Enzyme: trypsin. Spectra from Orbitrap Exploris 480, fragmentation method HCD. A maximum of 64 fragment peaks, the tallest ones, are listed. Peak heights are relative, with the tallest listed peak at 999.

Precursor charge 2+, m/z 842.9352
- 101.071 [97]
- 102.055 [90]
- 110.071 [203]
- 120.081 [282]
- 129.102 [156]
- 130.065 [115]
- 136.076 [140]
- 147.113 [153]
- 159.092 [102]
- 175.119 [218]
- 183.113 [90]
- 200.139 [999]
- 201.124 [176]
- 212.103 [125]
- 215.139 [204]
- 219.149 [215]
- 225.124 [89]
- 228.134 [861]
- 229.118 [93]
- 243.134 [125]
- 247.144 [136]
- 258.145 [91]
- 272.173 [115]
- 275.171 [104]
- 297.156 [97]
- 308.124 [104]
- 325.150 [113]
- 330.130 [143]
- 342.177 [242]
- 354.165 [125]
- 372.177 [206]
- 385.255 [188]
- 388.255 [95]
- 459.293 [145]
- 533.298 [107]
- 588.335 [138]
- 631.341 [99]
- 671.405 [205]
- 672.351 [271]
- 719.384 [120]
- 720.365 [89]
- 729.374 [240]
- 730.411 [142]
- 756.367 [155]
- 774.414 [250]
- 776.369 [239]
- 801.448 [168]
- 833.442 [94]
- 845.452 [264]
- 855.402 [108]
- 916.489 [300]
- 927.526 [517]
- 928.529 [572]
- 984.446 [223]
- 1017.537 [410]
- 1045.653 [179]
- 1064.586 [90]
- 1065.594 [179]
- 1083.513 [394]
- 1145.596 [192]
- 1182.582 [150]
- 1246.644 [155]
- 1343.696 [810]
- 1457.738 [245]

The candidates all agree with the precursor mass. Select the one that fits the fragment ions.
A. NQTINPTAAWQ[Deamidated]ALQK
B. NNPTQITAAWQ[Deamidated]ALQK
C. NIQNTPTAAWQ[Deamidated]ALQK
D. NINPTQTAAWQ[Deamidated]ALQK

D, sequence NINPTQTAAWQ[Deamidated]ALQK. Matched b and y ions: 9 for A, 9 for B, 12 for C and 17 for D.

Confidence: high
Fragment ions: y1 at 147.113, y2 at 275.171, y3 at 388.255, y4 at 459.293, y5 at 588.335, y6 at 774.414, y7 at 845.452, y8 at 916.489, y9 at 1017.537, y10 at 1145.596, y11 at 1246.644, y12 at 1343.696, y12(2+) at 672.351, y13 at 1457.738, y13(2+) at 729.374, b2 at 228.134, b3 at 342.177, y1-18 at 129.102, y2-17 at 258.145, y13-18(2+) at 720.365, b3-17 at 325.150, a2 at 200.139, int(NP) at 212.103, immonium Q at 101.071, immonium W at 159.092